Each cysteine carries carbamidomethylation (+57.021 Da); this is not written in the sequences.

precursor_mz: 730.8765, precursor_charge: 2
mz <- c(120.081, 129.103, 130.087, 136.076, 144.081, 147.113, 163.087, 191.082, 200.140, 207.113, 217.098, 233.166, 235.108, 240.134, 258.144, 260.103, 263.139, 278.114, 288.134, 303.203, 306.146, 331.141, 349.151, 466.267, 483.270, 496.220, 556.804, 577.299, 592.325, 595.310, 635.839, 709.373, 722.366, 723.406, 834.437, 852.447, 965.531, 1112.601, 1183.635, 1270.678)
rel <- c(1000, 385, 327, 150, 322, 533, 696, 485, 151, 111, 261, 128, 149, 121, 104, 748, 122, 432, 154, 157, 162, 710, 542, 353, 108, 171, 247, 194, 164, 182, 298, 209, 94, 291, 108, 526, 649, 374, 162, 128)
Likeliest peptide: (carb)-FSAFLEKEYGVK - 90%
Molecular formula: C69H101N15O20; Calculated monoisotopic mass: 1459.7347 Da; Precursor mass error: +2.5 ppm; Intensity explained: 88%; Neutral mass: 1459.738 Da
Fragment assignments:
m/z 147.113: y1
m/z 303.203: y3
m/z 466.267: y4
m/z 595.310: y5
m/z 723.406: y6
m/z 852.447: y7
m/z 965.531: y8
m/z 483.270: y8(2+)
m/z 1112.601: y9
m/z 556.804: y9(2+)
m/z 1183.635: y10
m/z 592.325: y10(2+)
m/z 1270.678: y11
m/z 635.839: y11(2+)
m/z 191.082: b1
m/z 278.114: b2
m/z 349.151: b3
m/z 496.220: b4
m/z 129.103: y1-H2O
m/z 130.087: y1-NH3
m/z 577.299: y5-H2O
m/z 834.437: y7-H2O
m/z 260.103: b2-H2O
m/z 331.141: b3-H2O
m/z 163.087: a1
m/z 722.366: precursor-NH3(2+)
m/z 240.134: internal EK-H2O
m/z 258.144: internal EK
m/z 288.134: internal SAF-H2O
m/z 306.146: internal SAF
m/z 120.081: F immonium
m/z 136.076: Y immonium

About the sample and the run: This sample is of Sus scrofa domesticus origin. Decellularized porcine heart extracellular matrix (HEM) hydrogel, used as a scaffold for engineered human cardiac tissues, was profiled by bottom-up proteomics. The design tests reproducibility across production batches from one donor (A#1–A#3) and across different donor hearts (A, B, C). Protein cleavage by trypsin. For these measurements the instrument was Q Exactive HF and fragmentation was done by HCD.